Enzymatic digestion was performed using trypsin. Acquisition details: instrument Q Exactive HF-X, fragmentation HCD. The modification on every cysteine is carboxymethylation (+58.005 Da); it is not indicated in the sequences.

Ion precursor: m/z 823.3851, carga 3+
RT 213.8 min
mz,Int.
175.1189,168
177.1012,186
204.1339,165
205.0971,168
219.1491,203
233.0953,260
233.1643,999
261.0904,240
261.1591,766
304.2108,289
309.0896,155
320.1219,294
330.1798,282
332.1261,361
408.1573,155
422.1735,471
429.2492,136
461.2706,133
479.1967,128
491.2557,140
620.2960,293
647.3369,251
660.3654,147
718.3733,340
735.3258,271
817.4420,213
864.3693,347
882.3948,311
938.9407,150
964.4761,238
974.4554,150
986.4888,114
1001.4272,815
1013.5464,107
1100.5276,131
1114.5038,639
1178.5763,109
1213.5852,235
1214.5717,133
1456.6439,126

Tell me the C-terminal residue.
R = arginine.

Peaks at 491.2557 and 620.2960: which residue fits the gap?
The distance between the peaks is 129.0403, which fits the residue mass of glutamate (E), 129.0426.

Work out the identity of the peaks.
175.1189 = y1 | 491.2557 = y4 | 620.2960 = y5 | 735.3258 = y6 | 864.3693 = y7 | 1001.4272 = y8 | 1114.5038 = y9 | 1213.5852 = y10 | 882.3948 = y15++ | 938.9407 = y16++ | 974.4554 = y17++ | 261.1591 = b2 | 422.1735 = b3 | 233.1643 = a2 | 233.0953 = int(CV-CO) | 261.0904 = int(CV) | 309.0896 = int(FC) | 332.1261 = int(CVA) | 408.1573 = int(FCV) | 479.1967 = int(FCVA)

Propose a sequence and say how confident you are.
{"IFCVALSGYDQVLHEDETTNR": "confident, 99%"}